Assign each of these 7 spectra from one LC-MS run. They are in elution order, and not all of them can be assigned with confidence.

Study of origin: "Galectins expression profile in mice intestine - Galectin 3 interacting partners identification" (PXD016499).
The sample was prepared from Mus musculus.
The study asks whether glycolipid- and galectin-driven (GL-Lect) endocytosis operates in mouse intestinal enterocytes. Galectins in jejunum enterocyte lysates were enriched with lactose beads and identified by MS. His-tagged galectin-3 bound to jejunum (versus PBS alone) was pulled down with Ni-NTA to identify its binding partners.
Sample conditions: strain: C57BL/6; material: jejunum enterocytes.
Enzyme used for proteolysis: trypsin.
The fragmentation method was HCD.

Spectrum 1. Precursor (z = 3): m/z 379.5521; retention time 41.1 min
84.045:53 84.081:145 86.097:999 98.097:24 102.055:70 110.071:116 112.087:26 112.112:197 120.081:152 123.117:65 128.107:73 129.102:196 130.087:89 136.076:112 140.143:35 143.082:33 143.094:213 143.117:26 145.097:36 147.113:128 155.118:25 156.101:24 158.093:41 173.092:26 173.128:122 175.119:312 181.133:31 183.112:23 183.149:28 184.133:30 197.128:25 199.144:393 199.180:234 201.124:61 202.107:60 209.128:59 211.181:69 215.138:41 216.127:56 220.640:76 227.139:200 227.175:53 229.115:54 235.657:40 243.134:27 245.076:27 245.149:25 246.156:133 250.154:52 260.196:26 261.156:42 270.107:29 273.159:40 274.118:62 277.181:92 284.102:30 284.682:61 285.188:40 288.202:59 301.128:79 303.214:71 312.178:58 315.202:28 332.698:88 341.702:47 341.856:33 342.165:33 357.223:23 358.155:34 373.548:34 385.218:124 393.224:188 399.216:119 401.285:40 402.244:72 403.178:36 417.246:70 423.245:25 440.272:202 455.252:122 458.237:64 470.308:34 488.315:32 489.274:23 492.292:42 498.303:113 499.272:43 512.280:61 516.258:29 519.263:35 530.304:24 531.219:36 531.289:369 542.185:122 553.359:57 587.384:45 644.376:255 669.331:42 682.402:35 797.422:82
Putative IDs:
#1 [Delta:H(2)C(2)]-LSLDELHRK (0.85)
#2 something unlisted (0.15)
Theoretical neutral mass: 1135.6350 Da; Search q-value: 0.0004; Protein's organism: Mus musculus; Residues whose order the peaks leave open: none
Assigned peaks: 84.045 [imm(E-H2O)], 84.081 [imm(K-NH3)], 86.097 [imm(L/I)], 102.055 [imm(E)], 110.071 [imm(H)], 112.087 [imm(R-NH3)], 112.112 [a_1], 129.102 [y_1-H2O], 130.087 [y_1-NH3], 147.113 [y_1], 199.144 [a_2], 209.128 [b_2-H2O], 220.640 [y_3^2+], 227.139 [b_2], 277.181 [y_4^2+], 303.214 [y_2], 332.698 [y_5-H2O^2+], 341.702 [y_5^2+], 373.548 [precursor-H2O^3+], 399.216 [y_6^2+], 423.245 [y_3-NH3], 440.272 [y_3], 455.252 [b_4], 499.272 [y_8^2+], 553.359 [y_4], 682.402 [y_5], 797.422 [y_6]

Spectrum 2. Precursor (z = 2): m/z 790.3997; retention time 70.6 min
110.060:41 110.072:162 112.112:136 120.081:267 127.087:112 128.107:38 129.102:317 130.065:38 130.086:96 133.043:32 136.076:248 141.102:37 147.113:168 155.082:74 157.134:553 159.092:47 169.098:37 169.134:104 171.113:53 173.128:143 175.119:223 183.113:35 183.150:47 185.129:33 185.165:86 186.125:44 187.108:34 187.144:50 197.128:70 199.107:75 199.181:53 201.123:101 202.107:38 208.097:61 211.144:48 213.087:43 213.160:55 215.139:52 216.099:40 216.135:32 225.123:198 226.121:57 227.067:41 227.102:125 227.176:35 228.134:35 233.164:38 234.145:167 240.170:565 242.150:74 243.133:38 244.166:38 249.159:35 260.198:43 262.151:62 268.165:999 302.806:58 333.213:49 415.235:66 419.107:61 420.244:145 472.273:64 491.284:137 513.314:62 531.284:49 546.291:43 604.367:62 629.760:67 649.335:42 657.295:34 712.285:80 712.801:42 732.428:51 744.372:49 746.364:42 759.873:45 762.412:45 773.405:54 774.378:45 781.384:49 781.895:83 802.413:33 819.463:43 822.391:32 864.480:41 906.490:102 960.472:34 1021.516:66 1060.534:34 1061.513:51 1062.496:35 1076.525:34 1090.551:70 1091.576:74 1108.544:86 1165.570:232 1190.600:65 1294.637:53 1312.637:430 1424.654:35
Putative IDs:
#1 [Delta:H(2)C(2)]-IQFGSDSSQLASVSK (0.80)
#2 something unlisted (0.20)
Assigned peaks: 112.112 [a_1], 120.081 [imm(F)], 129.102 [y_1-H2O], 130.086 [y_1-NH3], 147.113 [y_1], 157.134 [int. LA-CO], 169.098 [int. SV-H2O], 185.129 [int. LA], 187.108 [int. SV], 216.099 [int. SQ], 216.135 [y_2-H2O], 234.145 [y_2], 240.170 [a_2], 242.150 [int. QL], 268.165 [b_2], 333.213 [y_3], 415.235 [b_3], 420.244 [y_4], 491.284 [y_5], 604.367 [y_6], 732.428 [y_7], 781.895 [precursor-NH3^2+], 819.463 [y_8], 906.490 [y_9], 1021.516 [y_10], 1108.544 [y_11], 1165.570 [y_12], 1294.637 [y_13-H2O], 1312.637 [y_13]

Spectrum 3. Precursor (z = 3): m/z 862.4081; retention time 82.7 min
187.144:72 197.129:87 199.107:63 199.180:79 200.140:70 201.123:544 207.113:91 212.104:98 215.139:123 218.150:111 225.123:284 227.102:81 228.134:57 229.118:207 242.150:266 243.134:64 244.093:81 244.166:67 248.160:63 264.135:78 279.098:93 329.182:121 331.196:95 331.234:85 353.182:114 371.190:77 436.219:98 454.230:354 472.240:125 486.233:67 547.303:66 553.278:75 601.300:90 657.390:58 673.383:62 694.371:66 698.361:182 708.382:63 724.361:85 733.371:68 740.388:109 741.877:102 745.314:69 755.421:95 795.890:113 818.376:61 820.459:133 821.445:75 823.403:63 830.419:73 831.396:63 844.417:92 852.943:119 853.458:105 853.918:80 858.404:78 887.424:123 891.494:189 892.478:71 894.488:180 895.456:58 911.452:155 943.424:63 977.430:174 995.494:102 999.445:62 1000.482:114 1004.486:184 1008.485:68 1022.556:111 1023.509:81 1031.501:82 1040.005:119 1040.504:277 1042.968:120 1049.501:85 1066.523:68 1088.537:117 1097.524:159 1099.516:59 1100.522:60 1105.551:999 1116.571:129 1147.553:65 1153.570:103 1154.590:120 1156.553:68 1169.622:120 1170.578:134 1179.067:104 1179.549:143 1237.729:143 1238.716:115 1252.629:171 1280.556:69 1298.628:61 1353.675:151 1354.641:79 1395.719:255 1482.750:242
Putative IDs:
#1 DLYDAGEGRW[Oxidation]GTDELAFNEVLAK (0.65)
#2 something unlisted (0.35)
Assigned peaks: 200.140 [y_2-H2O], 201.123 [a_2], 218.150 [y_2], 229.118 [b_2], 244.093 [int. DAG], 331.234 [y_3], 673.383 [y_6], 795.890 [y_14-H2O^2+], 820.459 [y_7], 891.494 [y_8], 911.452 [y_16^2+], 977.430 [b_9], 995.494 [y_18-H2O^2+], 1004.486 [y_18^2+], 1031.501 [y_19-NH3^2+], 1040.005 [y_19^2+], 1040.504 [y_19^2+ M+1], 1088.537 [y_20-H2O^2+], 1097.524 [y_20^2+], 1179.067 [y_21^2+]

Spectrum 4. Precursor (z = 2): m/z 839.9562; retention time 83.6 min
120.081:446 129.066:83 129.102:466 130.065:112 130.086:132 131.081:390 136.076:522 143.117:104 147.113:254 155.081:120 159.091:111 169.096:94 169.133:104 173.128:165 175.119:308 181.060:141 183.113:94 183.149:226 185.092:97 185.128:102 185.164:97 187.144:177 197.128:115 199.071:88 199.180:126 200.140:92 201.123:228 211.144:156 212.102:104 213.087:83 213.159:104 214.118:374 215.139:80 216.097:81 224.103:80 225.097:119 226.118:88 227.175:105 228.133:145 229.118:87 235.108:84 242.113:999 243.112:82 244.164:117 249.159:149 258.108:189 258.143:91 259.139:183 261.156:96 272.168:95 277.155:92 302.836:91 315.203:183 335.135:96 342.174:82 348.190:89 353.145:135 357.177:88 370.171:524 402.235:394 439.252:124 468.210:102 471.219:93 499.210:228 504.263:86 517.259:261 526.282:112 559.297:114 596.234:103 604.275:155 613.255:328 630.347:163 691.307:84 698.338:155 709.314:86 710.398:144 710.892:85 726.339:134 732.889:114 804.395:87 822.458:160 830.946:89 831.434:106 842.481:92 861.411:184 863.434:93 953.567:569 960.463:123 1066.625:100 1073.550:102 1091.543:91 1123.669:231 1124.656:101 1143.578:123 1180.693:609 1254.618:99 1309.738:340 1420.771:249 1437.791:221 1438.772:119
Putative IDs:
#1 [Delta:H(2)C(2)]-SQQEGGILPLLDSPAK (0.85)
#2 something unlisted (0.15)
Theoretical neutral mass: 1677.8938 Da; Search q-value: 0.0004; Protein's organism: Mus musculus; Residues whose order the peaks leave open: S1-Q2, L8-L10, P14-A15
Assigned peaks: 129.102 [y_1-H2O], 130.086 [y_1-NH3], 147.113 [y_1], 169.096 [int. PA], 183.149 [int. LP-CO], 185.092 [int. SP], 199.180 [int. IL-CO], 200.140 [y_2-H2O], 201.123 [y_2-NH3], 211.144 [int. LP], 214.118 [a_2], 224.103 [b_2-H2O], 227.175 [int. IL], 228.133 [int. GGI], 229.118 [int. LD], 242.113 [b_2], 258.108 [int. QE], 315.203 [y_3], 342.174 [a_3], 353.145 [b_3-NH3], 357.177 [int. EGGI], 370.171 [b_3], 402.235 [y_4], 439.252 [int. PLLD], 471.219 [a_4], 499.210 [b_4], 517.259 [y_5], 596.234 [b_6-NH3], 613.255 [b_6], 630.347 [y_6], 709.314 [b_7-NH3], 710.398 [y_14-H2O^2+], 710.892 [y_14-NH3^2+], 726.339 [b_7], 830.946 [precursor-H2O^2+], 831.434 [precursor-NH3^2+], 953.567 [y_9], 1123.669 [y_11], 1180.693 [y_12], 1309.738 [y_13], 1420.771 [y_14-NH3], 1437.791 [y_14]

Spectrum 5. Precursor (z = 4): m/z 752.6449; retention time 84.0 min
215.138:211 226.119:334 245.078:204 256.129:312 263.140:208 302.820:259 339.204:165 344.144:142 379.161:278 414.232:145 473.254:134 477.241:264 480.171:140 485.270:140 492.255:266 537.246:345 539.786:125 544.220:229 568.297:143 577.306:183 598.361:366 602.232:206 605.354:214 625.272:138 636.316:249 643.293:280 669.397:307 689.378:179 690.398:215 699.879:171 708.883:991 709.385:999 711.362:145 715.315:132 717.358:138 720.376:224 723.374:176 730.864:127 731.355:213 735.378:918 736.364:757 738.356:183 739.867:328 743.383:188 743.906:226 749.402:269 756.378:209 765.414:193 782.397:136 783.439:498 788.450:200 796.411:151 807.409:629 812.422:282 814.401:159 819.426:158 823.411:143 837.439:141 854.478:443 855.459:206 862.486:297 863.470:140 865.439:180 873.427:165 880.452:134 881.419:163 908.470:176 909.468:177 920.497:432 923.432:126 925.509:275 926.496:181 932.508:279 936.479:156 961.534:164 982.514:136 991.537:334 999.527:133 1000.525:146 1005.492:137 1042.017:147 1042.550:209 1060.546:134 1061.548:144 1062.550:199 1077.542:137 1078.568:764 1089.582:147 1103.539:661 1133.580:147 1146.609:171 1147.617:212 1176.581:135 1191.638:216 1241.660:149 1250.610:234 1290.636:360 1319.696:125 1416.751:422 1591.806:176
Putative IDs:
#1 KVADALANAAGH[Oxidation]LDDLPGALSALSDLHAHK (0.85)
#2 something unlisted (0.15)
Theoretical neutral mass: 3006.5523 Da; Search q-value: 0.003; Residues whose order the peaks leave open: K1-D4, G18-A19, L26-K30
Assigned peaks: 226.119 [int. PGA], 339.204 [int. LPGA], 344.144 [int. LDD], 414.232 [b_4], 485.270 [b_5], 539.786 [y_10^2+], 568.297 [b_12^2+], 598.361 [b_6], 605.354 [y_5], 669.397 [b_7], 699.879 [y_14-H2O^2+], 708.883 [y_14^2+], 709.385 [y_14^2+ M+1], 720.376 [y_6], 730.864 [b_15-H2O^2+], 731.355 [b_15-NH3^2+], 739.867 [b_15^2+], 765.414 [y_15^2+], 783.439 [b_8], 796.411 [b_16^2+], 807.409 [y_7], 837.439 [b_9-NH3], 854.478 [b_9], 865.439 [y_26^3+], 880.452 [y_17^2+], 908.470 [b_10-NH3], 909.468 [b_10-NH3 M+1], 920.497 [y_8], 925.509 [b_10], 982.514 [b_11], 991.537 [y_9], 1000.525 [b_21-NH3^2+], 1042.017 [y_20^2+], 1060.546 [y_10-H2O], 1061.548 [y_10-NH3], 1077.542 [y_21^2+], 1078.568 [y_10], 1191.638 [y_11], 1319.696 [y_13], 1416.751 [y_14], 1591.806 [b_16]

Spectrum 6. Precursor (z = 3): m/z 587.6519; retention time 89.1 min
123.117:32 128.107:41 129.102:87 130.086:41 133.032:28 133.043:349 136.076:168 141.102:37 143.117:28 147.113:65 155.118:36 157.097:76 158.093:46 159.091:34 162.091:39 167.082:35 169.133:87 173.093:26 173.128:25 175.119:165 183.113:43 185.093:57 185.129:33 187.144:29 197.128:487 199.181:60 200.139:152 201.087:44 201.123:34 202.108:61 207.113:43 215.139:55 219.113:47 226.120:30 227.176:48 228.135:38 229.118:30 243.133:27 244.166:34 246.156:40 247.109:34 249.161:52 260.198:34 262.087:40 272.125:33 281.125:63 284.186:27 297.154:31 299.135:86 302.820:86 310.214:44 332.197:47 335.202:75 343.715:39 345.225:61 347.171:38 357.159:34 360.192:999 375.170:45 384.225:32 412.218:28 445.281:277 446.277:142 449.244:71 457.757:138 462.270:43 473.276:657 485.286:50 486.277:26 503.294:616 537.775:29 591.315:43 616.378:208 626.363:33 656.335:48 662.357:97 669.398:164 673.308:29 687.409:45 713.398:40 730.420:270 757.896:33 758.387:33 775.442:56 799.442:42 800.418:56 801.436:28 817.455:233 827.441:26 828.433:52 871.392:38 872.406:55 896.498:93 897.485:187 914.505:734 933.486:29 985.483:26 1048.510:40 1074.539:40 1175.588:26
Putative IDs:
#1 [Delta:H(2)C(2)]-LGYILTC[Carbamidomethyl]PSNLGTGLR (0.90)
Theoretical neutral mass: 1759.9291 Da; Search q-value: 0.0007; Residues whose order the peaks leave open: L1-G2, G14-L15
Assigned peaks: 133.043 [imm(C(cam))], 136.076 [imm(Y)], 157.097 [int. PS-CO], 158.093 [y_1-NH3], 167.082 [int. PS-H2O], 169.133 [a_2], 175.119 [y_1], 185.093 [int. PS], 187.144 [int. LT-CO], 197.128 [b_2], 199.181 [int. IL-CO], 200.139 [int. NL-CO], 215.139 [int. LT], 227.176 [int. IL], 228.135 [int. NL], 262.087 [int. TC[Carbamidomethyl]], 281.125 [int. PSN-H2O], 299.135 [int. PSN], 332.197 [a_3], 345.225 [y_3], 357.159 [int. LTC[Carbamidomethyl]-H2O], 360.192 [b_3], 375.170 [int. LTC[Carbamidomethyl]], 412.218 [int. PSNL], 445.281 [a_4], 446.277 [y_4], 449.244 [y_9-NH3^2+], 457.757 [y_9^2+], 473.276 [b_4], 485.286 [y_5-H2O], 503.294 [y_5], 537.775 [y_10^2+], 616.378 [y_6], 669.398 [b_6-H2O], 687.409 [b_6], 713.398 [y_7-NH3], 730.420 [y_7], 799.442 [y_8-H2O], 817.455 [y_8], 896.498 [y_9-H2O], 897.485 [y_9-NH3], 914.505 [y_9], 1074.539 [y_10], 1175.588 [y_11]

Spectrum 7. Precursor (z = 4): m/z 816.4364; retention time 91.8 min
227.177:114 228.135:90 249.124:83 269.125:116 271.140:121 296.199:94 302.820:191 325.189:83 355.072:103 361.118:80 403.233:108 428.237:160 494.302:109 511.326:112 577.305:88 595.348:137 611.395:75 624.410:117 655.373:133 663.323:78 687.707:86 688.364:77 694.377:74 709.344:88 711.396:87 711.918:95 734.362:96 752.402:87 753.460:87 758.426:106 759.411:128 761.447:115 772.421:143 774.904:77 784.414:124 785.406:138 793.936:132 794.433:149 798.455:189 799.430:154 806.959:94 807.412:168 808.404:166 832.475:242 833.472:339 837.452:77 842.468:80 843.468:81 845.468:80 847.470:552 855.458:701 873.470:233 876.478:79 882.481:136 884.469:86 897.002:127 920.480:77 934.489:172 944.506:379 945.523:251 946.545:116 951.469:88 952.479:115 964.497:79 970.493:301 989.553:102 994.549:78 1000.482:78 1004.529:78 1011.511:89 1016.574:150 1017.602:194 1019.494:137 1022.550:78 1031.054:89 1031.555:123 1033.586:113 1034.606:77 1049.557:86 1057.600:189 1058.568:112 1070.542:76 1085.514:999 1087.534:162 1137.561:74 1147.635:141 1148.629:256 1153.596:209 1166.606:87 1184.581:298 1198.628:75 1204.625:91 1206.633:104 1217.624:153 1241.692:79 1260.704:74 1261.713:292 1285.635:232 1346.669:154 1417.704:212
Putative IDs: no confident match